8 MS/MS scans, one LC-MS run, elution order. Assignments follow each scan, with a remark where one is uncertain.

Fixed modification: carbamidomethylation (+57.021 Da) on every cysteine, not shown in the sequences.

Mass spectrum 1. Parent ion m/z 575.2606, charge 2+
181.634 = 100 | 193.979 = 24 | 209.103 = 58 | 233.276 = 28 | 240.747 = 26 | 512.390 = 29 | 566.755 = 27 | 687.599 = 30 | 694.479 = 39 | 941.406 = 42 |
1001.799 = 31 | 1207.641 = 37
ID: HATTDGDGTFK
Estimated confidence: toss-up, 60%
Interpreted peaks: b2 (209.103); prec-NH3++ (566.755); y9 (941.406)

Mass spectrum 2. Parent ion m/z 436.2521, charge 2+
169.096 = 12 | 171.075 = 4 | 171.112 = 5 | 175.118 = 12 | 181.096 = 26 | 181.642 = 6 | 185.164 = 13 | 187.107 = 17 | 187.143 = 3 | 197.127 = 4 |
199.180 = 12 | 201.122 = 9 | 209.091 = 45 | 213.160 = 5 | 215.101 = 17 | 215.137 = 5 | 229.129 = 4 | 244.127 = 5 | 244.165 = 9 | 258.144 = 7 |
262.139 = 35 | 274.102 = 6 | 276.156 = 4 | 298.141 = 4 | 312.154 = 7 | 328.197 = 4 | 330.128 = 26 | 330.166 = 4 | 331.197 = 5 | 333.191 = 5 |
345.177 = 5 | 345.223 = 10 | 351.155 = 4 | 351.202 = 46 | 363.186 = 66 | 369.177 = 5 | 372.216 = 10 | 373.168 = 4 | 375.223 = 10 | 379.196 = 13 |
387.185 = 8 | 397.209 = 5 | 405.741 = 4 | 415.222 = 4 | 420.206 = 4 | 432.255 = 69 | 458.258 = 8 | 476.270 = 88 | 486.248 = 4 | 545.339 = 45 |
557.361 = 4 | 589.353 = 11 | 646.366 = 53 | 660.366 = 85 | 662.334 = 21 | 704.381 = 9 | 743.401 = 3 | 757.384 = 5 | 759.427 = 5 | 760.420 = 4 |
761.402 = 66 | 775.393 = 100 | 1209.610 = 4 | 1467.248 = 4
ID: unknown

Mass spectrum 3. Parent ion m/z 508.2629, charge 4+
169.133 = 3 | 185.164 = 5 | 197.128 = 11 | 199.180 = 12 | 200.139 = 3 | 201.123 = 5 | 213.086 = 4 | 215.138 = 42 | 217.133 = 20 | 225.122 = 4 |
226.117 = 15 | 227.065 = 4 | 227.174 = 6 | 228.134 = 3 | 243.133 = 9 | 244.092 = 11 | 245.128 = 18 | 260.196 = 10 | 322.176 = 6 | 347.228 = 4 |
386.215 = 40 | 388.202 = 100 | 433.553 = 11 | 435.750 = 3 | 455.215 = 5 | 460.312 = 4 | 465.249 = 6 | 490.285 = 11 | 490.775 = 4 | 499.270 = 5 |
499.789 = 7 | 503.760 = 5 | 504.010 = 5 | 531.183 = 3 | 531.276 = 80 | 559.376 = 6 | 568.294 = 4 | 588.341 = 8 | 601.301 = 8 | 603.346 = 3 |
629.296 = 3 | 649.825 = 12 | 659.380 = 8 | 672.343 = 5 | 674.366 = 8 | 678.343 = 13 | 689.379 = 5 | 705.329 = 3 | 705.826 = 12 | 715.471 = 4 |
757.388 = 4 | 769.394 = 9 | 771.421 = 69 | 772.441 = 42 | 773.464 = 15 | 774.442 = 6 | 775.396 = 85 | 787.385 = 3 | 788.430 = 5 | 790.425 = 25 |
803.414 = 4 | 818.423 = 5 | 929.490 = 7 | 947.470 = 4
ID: none found

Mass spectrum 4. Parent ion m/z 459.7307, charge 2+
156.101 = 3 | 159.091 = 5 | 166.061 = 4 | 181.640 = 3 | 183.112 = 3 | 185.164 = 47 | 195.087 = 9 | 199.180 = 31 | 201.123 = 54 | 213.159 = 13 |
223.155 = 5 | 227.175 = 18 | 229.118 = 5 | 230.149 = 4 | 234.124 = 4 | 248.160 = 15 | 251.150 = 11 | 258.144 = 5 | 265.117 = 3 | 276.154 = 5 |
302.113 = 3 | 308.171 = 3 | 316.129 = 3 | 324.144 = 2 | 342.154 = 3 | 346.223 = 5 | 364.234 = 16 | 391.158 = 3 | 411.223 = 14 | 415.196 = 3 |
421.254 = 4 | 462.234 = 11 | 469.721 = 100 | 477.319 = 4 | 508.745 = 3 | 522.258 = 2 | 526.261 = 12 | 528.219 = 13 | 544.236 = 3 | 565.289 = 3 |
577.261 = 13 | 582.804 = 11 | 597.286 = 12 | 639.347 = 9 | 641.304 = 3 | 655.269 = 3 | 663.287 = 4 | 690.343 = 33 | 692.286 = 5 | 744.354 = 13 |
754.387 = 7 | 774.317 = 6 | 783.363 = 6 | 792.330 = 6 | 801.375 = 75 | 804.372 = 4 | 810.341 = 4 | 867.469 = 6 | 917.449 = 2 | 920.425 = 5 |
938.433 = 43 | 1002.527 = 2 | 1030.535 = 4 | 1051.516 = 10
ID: DIIDWEK
Estimated confidence: toss-up, 60%
Interpreted peaks: immonium W (159.091); a2 (201.123); b2 (229.118); y2-H2O (258.144); y2 (276.154); y3 (462.234); y4 (577.261); y5 (690.343)

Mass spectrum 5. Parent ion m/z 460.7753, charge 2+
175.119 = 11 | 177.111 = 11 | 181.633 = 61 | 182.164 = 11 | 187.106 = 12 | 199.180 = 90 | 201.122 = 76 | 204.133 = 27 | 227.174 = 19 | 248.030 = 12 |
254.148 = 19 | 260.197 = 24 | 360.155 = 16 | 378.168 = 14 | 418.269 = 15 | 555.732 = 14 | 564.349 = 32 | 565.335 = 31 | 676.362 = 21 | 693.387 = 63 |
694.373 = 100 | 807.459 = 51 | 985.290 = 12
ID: IIEFTLGK
Estimated confidence: very likely, 95%
Molecular formula: C44H73N9O12
Monoisotopic mass: 919.5379 Da
Error: -2.0 ppm
Matched intensity: 60%
Interpreted peaks: y2-NH3 (187.106); a2 (199.180); y4-NH3++ (201.122); y2 (204.133); b2 (227.174); y4 (418.269); y5 (565.335); y6-H2O (676.362); y6 (694.373); y7 (807.459)

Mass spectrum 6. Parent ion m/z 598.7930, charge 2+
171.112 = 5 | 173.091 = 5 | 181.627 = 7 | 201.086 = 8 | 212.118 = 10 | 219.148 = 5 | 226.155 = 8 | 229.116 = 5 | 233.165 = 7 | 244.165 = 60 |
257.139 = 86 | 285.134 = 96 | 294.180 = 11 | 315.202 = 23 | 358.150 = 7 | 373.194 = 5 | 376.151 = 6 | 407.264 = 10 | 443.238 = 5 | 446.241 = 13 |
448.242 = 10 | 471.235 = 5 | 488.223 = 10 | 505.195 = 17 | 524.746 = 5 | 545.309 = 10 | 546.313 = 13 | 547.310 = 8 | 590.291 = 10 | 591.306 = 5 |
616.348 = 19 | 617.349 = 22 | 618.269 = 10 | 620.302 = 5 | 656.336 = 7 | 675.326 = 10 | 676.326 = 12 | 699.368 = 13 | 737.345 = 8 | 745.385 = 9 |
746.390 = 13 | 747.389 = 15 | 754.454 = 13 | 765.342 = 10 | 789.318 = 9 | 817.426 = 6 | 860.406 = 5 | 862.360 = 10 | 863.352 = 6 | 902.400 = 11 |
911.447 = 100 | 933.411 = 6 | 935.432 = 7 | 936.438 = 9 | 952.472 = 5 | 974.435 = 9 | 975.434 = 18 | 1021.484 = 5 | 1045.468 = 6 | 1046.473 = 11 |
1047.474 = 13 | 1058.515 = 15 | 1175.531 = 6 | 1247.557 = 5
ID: no reliable match

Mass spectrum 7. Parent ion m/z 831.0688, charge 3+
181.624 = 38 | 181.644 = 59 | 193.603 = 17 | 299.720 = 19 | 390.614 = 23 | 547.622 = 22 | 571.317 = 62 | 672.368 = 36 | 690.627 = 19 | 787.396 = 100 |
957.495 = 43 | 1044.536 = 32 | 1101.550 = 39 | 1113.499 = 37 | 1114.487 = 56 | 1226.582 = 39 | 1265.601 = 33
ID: no reliable match

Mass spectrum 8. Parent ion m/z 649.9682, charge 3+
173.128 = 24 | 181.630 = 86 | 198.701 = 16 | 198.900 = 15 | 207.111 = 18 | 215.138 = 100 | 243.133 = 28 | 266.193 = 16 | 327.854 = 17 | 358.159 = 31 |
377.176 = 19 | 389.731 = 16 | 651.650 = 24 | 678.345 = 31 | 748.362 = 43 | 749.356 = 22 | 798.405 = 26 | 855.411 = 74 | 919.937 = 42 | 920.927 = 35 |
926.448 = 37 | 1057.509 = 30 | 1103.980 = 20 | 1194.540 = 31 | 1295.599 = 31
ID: unassigned

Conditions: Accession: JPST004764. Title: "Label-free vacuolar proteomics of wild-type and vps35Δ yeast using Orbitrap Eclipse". Sampled organism(s): Saccharomyces cerevisiae. Sample conditions: strain: BY4741; material: isolated vacuoles; genotype: vps35 deletion; time: stationary phase. Proteolysis was carried out with trypsin. Instrument: Orbitrap Eclipse (fragmentation by HCD).